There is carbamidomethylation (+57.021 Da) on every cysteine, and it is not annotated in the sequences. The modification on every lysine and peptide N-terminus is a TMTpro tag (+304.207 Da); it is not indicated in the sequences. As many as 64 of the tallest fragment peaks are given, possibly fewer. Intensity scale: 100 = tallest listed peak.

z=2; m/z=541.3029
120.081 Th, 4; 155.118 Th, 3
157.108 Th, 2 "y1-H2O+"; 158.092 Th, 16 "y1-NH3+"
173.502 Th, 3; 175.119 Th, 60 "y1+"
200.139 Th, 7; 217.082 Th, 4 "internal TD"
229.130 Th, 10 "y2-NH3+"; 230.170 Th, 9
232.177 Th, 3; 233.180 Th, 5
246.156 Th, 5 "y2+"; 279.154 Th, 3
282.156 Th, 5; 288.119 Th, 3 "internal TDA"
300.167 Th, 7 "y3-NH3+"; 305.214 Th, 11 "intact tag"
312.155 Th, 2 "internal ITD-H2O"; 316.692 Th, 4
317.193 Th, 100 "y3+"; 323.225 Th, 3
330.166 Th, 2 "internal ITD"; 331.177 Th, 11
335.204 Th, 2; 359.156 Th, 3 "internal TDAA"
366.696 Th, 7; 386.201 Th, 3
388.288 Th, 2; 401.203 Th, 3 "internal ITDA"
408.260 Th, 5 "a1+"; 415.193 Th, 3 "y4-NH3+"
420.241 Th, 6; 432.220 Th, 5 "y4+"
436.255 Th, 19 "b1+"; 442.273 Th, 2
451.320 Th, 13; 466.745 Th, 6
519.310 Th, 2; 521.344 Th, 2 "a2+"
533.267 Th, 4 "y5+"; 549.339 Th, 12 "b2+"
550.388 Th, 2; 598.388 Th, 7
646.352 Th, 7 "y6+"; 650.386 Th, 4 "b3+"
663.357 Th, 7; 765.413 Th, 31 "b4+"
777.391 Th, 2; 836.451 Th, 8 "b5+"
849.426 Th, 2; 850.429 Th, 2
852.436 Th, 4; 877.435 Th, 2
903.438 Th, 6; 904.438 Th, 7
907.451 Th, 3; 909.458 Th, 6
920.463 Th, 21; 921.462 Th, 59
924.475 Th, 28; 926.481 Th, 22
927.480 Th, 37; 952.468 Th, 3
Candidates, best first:
1. MITDAAR (prob. 0.99)
Modifications: only the fixed ones | Monoisotopic mass: 1080.5922 Da | Mass error: -0.9 ppm | Share of listed intensity explained: 50% | Protein: Microtubule-associated protein 1B (Map1b, P15205) | Protein positions: 127-133 | Taxon: Rattus norvegicus | Observed mass: 1080.591 Da

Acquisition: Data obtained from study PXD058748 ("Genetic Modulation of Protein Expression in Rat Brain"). The sample originates from Rattus norvegicus. The sample: material: whole brain. Proteins were proteolysed with trypsin. Instrument: Orbitrap Fusion (fragmentation by HCD).